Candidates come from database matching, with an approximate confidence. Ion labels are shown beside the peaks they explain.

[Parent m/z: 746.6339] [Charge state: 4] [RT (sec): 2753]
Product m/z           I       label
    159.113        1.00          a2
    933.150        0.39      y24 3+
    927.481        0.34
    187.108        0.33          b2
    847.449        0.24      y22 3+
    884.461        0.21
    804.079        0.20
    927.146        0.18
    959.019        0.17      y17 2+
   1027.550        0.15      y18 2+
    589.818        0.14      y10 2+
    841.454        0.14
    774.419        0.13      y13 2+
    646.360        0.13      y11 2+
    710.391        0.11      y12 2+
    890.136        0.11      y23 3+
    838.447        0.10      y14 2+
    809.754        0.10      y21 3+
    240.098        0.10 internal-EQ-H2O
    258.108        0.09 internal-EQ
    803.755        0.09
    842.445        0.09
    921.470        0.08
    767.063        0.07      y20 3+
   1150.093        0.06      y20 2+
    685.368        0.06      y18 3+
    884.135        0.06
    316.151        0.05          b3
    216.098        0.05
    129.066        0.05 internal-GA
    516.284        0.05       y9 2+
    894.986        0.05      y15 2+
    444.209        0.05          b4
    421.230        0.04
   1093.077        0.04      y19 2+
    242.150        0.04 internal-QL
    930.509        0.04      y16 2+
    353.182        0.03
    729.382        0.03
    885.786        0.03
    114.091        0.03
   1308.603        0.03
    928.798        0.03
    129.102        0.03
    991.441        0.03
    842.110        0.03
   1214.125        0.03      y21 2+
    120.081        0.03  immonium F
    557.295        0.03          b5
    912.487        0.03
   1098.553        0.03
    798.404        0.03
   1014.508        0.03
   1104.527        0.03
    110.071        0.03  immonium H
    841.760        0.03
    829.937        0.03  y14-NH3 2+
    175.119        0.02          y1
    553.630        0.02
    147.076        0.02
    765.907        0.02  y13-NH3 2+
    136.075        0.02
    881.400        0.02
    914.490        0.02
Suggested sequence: SVEQLQNMHGAIQQQLFSSTTLRPNR
ID confidence: 0.99
PTMs: none
Formula: C126H207N41O41S
Theoretical neutral mass: 2982.5094 Da
Precursor error: -1.0 ppm
Matched intensity: 66%
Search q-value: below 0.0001
Likely also present: SQLTGTINVEVDAAPQQNLNK [z=3] - b2 216.10, y7 841.45, y8 912.49, b9 914.49, y10 1098.55

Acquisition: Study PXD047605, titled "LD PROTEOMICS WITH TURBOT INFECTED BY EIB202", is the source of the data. This sample is of Scophthalmus maximus origin. Sample details: material: liver lipid droplets; time: 48 hours post-injection; treatment: PBS injection (control). The digest was prepared with trypsin. The fragmentation method was HCD, and the measurements were made on Q Exactive HF.